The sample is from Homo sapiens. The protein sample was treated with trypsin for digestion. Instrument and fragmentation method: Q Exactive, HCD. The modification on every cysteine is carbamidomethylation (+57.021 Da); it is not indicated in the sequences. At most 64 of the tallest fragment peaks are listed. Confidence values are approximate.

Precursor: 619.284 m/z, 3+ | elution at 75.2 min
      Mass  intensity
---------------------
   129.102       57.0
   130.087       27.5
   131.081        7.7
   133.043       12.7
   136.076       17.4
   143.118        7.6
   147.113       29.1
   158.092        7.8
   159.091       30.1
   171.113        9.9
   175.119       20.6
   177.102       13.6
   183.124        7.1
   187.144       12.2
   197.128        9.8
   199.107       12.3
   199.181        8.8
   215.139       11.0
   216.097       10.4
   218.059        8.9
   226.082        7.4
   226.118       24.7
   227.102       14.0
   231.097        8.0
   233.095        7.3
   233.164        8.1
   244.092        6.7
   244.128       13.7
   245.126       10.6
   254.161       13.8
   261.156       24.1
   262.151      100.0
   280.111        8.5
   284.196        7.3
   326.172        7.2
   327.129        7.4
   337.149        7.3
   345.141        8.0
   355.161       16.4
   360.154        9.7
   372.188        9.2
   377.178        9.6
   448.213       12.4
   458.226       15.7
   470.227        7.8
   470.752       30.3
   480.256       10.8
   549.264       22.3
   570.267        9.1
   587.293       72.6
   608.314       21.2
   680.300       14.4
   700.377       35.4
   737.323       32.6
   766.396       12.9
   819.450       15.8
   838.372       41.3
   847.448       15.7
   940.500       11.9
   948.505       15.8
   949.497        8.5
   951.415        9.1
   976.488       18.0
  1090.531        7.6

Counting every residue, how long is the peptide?
Peptide length = 17 residues.

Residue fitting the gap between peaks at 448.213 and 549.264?
The match is threonine (T): gap 101.051, residue mass 101.048.

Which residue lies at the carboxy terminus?
Arginine, symbol R.

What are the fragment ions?
175.119 y1 +R; 262.151 y2 +S; 377.178 y3 +D; 448.213 y4 +A; 549.264 y5 +T; 680.300 y6 +M; 737.323 y7 +G; 838.372 y8 +T; 215.139 b2 +IT; 458.226 b4 +EN; 158.092 y1-NH3; 245.126 y2-NH3; 360.154 y3-NH3; 216.097 y4-NH3(2+); 197.128 b2-H2O; 326.172 b3-H2O; 187.144 a2; 327.129 internal TEN-H2O; 345.141 internal TEN; 133.043 imm C(cam)

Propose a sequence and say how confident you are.
ITENIGCVMTGMTADSR, 99%
Another precursor seems to contribute: RAPFDLFENK, 2+, precursor 618.82. Ions: 147.113 y1; 261.156 y2; 587.293 b5; 700.377 b6; 847.448 b7; 976.488 b8; 1090.531 b9